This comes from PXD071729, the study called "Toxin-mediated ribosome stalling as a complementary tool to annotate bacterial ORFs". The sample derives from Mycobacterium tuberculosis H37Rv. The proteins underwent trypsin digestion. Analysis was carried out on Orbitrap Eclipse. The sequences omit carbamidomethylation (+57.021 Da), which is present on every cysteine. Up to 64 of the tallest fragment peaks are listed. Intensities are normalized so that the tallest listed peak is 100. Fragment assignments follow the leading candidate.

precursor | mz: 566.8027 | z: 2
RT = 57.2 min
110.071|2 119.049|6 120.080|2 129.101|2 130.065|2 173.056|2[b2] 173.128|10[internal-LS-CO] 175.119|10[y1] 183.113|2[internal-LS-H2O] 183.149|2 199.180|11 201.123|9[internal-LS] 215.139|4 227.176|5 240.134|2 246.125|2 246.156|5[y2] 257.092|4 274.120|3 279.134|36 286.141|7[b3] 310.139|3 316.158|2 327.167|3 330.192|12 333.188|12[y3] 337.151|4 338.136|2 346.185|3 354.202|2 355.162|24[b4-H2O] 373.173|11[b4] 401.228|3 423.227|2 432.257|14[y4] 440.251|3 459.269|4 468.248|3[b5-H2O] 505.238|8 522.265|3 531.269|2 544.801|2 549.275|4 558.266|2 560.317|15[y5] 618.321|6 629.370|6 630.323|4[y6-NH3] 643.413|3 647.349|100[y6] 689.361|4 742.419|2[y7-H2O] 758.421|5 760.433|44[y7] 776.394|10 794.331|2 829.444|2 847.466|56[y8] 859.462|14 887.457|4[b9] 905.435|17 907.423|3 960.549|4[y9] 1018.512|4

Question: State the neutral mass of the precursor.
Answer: 1131.591 Da, obtained as 2 × (m/z − 1.00728).

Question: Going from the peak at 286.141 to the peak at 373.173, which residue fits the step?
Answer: Gap 87.032: serine (S), residue mass 87.032.

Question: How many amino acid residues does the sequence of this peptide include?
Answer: 11 amino acid residues.

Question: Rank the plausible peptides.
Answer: GDLSISQVSAR
How sure: 99%
Close rivals: none

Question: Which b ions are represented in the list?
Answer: b2, b3, b4 and b9.